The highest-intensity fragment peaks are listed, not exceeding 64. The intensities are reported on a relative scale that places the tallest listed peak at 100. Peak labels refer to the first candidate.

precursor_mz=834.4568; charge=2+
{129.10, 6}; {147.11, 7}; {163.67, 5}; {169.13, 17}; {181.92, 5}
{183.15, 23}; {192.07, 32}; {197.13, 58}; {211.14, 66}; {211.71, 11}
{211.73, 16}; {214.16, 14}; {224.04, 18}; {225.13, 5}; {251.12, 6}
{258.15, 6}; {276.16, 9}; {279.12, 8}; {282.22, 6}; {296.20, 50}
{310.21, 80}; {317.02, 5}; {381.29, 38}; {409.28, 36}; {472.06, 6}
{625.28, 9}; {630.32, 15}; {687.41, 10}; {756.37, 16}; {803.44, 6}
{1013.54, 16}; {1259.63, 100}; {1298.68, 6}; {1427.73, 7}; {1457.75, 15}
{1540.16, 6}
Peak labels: 147.11 = y1 +K; 276.16 = y2 +E; 1259.63 = y11; 630.32 = y11++; 211.14 = b2 +LP; 310.21 = b3 +V; 409.28 = b4 +V; 129.10 = y1-H2O; 258.15 = y2-H2O; 183.15 = a2; 282.22 = a3; 381.29 = a4; 169.13 = int(PV-CO); 197.13 = int(PV); 296.20 = int(PVV)
Suggested sequence: LPVVPANMQTIIDEK [90%]
PTMs: none
Chemical formula: C74H126N18O23S
Calculated mass: 1666.8964 Da
Error: +1.6 ppm
Matched intensity: 70%
Bonds covered: 5 of 14
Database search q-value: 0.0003
From protein: GMP reductase (guaC, O05269)
Protein positions: 38-52
Species: Bacillus subtilis
Measured neutral mass: 1666.899 Da
Residues the ladder does not order: L1-P2, P5-D13

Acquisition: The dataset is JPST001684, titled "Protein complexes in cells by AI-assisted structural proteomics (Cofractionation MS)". Organism(s): Bacillus subtilis subsp. subtilis str. 168. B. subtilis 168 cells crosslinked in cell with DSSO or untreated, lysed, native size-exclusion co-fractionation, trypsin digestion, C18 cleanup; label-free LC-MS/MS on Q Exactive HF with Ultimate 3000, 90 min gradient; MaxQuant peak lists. Sample details: strain: 168. The protease used was trypsin.